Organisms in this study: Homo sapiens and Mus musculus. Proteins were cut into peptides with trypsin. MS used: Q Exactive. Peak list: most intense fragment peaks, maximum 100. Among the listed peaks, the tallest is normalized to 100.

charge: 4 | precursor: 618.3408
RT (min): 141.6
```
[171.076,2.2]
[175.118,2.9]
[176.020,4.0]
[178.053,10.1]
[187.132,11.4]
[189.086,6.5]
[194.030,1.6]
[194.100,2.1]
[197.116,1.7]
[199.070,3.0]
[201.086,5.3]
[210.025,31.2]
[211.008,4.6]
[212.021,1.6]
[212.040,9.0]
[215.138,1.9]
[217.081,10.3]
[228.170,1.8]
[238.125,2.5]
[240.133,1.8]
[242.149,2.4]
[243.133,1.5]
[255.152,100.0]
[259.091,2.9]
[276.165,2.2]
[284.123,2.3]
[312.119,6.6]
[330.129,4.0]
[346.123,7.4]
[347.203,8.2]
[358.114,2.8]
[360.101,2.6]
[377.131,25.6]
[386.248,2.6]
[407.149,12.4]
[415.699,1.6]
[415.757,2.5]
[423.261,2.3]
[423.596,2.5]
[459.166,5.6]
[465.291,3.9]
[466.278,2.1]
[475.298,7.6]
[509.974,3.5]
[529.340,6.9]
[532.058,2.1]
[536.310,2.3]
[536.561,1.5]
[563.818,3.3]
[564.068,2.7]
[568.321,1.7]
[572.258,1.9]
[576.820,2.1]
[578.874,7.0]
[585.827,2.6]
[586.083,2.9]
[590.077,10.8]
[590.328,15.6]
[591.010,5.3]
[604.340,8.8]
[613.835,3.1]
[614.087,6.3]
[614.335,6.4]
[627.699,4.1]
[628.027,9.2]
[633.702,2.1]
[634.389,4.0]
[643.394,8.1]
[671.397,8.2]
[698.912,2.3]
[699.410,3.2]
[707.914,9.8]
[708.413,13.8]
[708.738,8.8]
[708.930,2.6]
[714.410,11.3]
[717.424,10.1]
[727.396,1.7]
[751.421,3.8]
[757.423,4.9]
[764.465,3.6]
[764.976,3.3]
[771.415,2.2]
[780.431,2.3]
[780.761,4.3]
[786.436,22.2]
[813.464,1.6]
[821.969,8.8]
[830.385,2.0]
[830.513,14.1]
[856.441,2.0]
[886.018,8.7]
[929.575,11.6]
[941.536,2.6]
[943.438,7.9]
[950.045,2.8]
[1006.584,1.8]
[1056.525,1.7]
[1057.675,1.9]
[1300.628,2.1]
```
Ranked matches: {"(+42.01)-ASEELQKDLEEVKVLLEKATR": 0.99}
Modifications: acetylation on the N-terminus
Elemental formula: C107H184N28O38
Calculated mass: 2469.3326 Da
Precursor mass error: +0.6 ppm
Bonds covered: 20 of 20
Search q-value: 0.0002
From protein: Calcyclin-binding protein (CACYBP, Q9HB71)
Protein's organism: Homo sapiens
Precursor neutral mass: 2469.334 Da
Order not shown by the fragments: none
Fragment assignments:
175.118	y1
276.165	y2
347.203	y3
475.298	y4
604.340	y5
717.424	y6
830.513	y7
415.757	y7^2+
929.575	y8
465.291	y8^2+
1057.675	y9
529.340	y9^2+
578.874	y10^2+
386.248	y10^3+
643.394	y11^2+
707.914	y12^2+
764.465	y13^2+
509.974	y13^3+
821.969	y14^2+
886.018	y15^2+
591.010	y15^3+
950.045	y16^2+
633.702	y16^3+
1006.584	y17^2+
671.397	y17^3+
714.410	y18^3+
757.423	y19^3+
568.321	y19^4+
786.436	y20^3+
590.077	y20^4+
201.086	b2
330.129	b3
459.166	b4
572.258	b5
943.438	b8
1056.525	b9
699.410	y6-H2O
634.389	y11-H2O^2+
698.912	y12-H2O^2+
813.464	y14-NH3^2+
941.536	y16-NH3^2+
312.119	b3-H2O
613.835	precursor-H2O^4+
614.087	precursor-NH3^4+
346.123	internal SEE
590.328	y20^4+ M+1
614.335	precursor-NH3^4+ M+1
708.413	y12^2+ M+1